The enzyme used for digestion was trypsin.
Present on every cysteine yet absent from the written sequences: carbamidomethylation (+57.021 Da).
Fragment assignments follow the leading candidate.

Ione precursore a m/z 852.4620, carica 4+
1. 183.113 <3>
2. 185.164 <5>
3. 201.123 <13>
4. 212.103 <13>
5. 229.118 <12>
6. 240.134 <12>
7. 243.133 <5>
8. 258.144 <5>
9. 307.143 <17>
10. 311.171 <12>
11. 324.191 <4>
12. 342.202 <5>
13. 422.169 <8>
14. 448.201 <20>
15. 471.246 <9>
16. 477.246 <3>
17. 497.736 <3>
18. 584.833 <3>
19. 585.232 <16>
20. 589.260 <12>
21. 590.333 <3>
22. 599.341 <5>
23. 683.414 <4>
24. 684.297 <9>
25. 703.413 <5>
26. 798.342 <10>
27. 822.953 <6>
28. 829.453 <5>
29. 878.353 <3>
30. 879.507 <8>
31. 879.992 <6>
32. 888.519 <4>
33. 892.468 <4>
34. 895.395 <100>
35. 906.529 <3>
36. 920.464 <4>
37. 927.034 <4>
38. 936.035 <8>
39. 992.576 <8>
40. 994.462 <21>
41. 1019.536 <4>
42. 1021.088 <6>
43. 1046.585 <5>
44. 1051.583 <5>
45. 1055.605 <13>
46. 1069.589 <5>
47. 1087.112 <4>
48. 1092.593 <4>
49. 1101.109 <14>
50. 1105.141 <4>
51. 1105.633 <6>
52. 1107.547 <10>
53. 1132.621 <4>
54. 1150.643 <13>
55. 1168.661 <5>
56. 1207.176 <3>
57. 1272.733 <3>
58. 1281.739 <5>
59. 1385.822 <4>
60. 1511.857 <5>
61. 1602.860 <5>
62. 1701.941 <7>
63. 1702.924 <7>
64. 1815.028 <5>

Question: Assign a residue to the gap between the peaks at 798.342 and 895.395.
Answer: A gap of 97.053 fits proline (P), residue mass 97.053.

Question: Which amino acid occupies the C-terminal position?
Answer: Lysine, i.e. K.

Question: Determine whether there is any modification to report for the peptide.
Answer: Modifications to report: none.

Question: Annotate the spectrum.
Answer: 895.395 [y7]; 994.462 [y8]; 448.201 [y7^2]; 307.143 [y2]; 585.232 [y4]; 1101.109 [b19^2]; 201.123 [a2]; 212.103 [internal-PN]; 1150.643 [b20^2]; 240.134 [internal-EK-H2O]; 589.260 [internal-PNVYD]; 229.118 [b2]; 311.171 [internal-VPN]; 1107.547 [y9]; 798.342 [y6]; 471.246 [b4]; 684.297 [y5]; 422.169 [y3]; 936.035 [b16^2]; 992.576 [b17^2]; 822.953 [b14^2]; 1021.088 [b18^2]; 703.413 [internal-PEHILL]; 258.144 [internal-EK]; 1168.661 [b10]; 342.202 [b3]; 1069.589 [b9]; 243.133 [internal-IE]; 599.341 [b5]; 1281.739 [b11]; 1051.583 [b9-H2O]; 324.191 [b3-H2O]; 683.414 [internal-PPIYVL]; 888.519 [b8-H2O]; 1092.593 [b19-NH3^2]; 927.034 [b16-H2O^2]; 584.833 [b10^2]; 906.529 [b8]; 497.736 [y8^2]; 477.246 [internal-LPEH]; 1207.176 [b21^2]

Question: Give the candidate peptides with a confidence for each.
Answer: EVIEKPPIYVLPEHILLGCVIVPNVYDCK - 99%

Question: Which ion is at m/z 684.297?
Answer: At m/z 684.297: y5, corresponding to the last 5 residues (VYDCK), charge 1+.